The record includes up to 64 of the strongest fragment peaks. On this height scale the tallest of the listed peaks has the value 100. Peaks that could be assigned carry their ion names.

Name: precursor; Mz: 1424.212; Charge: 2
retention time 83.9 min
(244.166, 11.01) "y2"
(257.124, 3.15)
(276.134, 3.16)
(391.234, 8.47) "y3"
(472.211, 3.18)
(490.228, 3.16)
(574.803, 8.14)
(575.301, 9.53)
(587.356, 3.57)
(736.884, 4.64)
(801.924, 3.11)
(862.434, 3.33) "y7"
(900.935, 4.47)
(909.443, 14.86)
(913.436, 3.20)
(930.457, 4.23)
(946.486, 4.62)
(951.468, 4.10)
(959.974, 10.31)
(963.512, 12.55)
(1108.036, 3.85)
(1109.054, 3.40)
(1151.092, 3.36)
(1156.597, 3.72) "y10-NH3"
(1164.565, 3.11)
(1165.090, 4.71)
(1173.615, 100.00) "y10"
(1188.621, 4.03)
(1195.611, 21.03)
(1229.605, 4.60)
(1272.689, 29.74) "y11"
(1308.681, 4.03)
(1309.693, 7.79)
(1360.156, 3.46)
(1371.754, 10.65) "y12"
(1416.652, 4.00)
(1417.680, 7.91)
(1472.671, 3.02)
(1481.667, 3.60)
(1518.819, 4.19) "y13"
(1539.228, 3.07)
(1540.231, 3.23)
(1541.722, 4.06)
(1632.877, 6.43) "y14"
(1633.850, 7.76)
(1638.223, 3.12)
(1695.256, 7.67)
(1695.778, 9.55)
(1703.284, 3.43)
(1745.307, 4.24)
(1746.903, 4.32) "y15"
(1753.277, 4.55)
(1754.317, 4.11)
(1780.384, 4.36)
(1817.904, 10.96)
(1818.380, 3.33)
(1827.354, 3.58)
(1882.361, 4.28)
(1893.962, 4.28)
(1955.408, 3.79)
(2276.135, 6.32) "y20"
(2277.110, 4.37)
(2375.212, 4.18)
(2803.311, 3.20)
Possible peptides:
  NSSGIISENQANNFVVPTLDENIFPK (prob. 90%)
PTMs: none
Formula: C125H195N33O43
Source protein: MAX gene-associated protein (MGA, Q8IWI9)
Measured neutral mass: 2846.409 Da

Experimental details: The biological source of the sample is Homo sapiens. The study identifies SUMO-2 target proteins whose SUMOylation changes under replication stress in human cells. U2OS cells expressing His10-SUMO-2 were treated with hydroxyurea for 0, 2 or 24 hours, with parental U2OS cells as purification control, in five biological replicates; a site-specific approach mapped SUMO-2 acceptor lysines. Sample conditions: strain: U2OS; treatment: hydroxyurea; time: 24 h; extract: His10-SUMO-2 conjugate purification (denaturing). Enzyme: trypsin. The data were collected using HCD fragmentation.